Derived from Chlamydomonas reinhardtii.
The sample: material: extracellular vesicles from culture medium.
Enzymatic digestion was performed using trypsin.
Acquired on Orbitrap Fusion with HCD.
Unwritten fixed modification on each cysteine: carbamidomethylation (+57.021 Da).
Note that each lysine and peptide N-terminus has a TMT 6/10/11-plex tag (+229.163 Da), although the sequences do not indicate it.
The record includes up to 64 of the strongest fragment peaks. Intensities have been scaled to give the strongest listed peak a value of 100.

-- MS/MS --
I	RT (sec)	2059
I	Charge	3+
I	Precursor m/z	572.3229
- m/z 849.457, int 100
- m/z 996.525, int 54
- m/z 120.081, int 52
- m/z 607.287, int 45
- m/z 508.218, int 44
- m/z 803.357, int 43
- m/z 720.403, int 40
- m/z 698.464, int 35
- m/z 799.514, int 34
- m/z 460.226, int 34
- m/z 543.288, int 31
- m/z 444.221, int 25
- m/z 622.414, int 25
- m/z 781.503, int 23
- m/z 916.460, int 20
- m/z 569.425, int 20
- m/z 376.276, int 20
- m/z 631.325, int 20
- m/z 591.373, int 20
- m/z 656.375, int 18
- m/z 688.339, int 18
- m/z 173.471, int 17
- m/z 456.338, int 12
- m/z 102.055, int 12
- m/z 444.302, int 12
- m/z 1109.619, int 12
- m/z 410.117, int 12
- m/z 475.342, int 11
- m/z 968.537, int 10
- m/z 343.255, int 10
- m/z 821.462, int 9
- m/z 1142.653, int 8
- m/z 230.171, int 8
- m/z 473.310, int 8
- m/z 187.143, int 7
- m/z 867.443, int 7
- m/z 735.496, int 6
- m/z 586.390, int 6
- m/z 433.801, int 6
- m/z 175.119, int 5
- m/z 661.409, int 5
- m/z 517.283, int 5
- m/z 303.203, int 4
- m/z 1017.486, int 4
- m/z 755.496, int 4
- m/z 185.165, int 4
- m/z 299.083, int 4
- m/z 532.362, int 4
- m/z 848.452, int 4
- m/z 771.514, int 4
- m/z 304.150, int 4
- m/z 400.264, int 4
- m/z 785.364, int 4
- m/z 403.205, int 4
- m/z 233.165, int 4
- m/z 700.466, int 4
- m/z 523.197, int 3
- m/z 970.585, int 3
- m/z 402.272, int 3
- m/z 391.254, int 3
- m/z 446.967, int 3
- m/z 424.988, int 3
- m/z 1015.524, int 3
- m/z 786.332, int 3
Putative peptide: ILLETIDDLGNNR - high, 99%
Modifications: only the fixed ones
Mass error: +0.3 ppm
Share of listed intensity explained: 28%
Cleavages seen: 11 of 12
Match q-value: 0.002
Protein's organism: Chlamydomonas reinhardtii
Measured neutral mass: 1713.947 Da
Peptide ends: one end was not made by the enzyme
Order not fixed by the main ion series: none
Fragment annotation: [(102.055, "E immonium"), (175.119, "y1"), (230.171, "cleaved tag"), (343.255, "b1"), (403.205, "y3"), (456.338, "b2"), (460.226, "y4"), (569.425, "b3"), (688.339, "y6"), (698.464, "b4"), (771.514, "a5"), (781.503, "b5-H2O"), (786.332, "y7-NH3"), (799.514, "b5"), (803.357, "y7"), (1142.653, "b8")]